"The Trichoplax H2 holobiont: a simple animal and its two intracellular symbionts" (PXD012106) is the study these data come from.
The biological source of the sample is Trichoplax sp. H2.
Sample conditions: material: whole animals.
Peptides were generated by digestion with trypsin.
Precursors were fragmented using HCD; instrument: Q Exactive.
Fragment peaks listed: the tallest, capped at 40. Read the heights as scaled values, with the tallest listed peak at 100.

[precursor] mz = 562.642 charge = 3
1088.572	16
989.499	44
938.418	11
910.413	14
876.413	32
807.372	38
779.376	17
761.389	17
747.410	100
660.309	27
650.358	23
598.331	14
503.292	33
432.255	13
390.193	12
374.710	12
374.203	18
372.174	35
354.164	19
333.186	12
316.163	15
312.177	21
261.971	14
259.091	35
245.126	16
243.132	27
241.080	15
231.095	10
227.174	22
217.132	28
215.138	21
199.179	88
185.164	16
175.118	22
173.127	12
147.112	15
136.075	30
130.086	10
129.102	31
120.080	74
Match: IIEELVLDYSHNLK (0.90)
Modifications: none
Elemental formula: C77H124N18O24
Calculated monoisotopic mass: 1684.9036 Da
Share of listed intensity explained: 36%
Backbone bonds with an ion: 6 of 13
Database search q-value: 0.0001
Source protein: N-alpha-acetyltransferase 15, NatA auxiliary subunit (TRIADDRAFT_25871, B3RYH3)
Position in protein: 338-351
Precursor neutral mass: 1684.904 Da
Stretches of unproven order: E3-V6, S10-L13
Interpreted peaks:
129.102 → y1-H2O
130.086 → y1-NH3
136.075 → immonium Y
147.112 → y1
199.179 → a2
227.174 → b2
354.164 → internal IEE-H2O
372.174 → internal IEE
598.331 → y5
761.389 → y6
876.413 → y7
989.499 → y8
1088.572 → b9
Likely also present: GRDPYAFMPFAVGTR, 3+, precursor 562.28. Ions: y1 175.118, y3 333.186, y4 432.255, y5 503.292, y6 650.358, b6 660.309, y7 747.410, b7 807.372, b8 938.418